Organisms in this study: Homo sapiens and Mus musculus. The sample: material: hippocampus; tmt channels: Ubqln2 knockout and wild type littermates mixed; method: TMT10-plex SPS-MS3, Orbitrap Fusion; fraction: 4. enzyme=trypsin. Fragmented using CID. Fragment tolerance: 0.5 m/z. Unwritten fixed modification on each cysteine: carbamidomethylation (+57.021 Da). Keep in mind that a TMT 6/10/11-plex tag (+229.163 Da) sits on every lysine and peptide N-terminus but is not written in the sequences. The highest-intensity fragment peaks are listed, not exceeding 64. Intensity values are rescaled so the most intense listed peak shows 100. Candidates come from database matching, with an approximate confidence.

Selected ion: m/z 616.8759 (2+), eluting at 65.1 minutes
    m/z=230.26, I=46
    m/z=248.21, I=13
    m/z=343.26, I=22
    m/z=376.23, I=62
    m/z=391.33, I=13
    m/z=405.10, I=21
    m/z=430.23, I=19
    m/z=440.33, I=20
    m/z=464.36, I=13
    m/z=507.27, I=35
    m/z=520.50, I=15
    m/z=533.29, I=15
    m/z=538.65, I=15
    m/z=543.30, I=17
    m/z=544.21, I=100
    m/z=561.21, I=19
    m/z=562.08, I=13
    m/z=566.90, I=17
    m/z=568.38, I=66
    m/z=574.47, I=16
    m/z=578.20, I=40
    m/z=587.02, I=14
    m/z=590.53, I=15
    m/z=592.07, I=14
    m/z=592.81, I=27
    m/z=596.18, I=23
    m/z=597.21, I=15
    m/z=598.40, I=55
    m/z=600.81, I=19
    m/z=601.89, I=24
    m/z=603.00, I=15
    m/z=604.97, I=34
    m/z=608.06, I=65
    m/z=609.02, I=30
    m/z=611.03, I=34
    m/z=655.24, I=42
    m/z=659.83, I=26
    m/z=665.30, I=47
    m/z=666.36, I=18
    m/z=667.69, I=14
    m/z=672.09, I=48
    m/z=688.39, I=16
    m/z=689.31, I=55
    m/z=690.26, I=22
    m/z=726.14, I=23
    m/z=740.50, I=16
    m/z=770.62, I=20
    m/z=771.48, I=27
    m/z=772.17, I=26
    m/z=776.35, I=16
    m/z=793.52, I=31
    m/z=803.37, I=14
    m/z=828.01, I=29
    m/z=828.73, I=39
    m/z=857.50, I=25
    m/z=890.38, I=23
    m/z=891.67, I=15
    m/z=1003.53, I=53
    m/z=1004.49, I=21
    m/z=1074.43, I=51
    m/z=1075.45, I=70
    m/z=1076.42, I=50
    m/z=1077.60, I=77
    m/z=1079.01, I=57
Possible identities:
1) LSMQPAK	good, 90%
Modified residues: only the fixed ones
Theoretical neutral mass: 1231.7364 Da
Mass error: +0.7 ppm
Backbone bonds with an ion: 5 of 6
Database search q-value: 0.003
Source protein: Nuclear receptor coactivator 1 (Ncoa1, P70365)
Residues: 574-580
Taxon: Mus musculus
Neutral mass: 1231.737 Da
Order taken from the database: P5-A6
Identified fragments: b1 = 343.26; y1 = 376.23; b2 = 430.23; a3 = 533.29; b3-H2O = 543.30; y3 = 544.21; b3 = 561.21; precursor-H2O++ = 608.06; y4 = 672.09; b4 = 689.31; b4 iso1 = 690.26; y5 = 803.37; b6 = 857.50; y6 = 890.38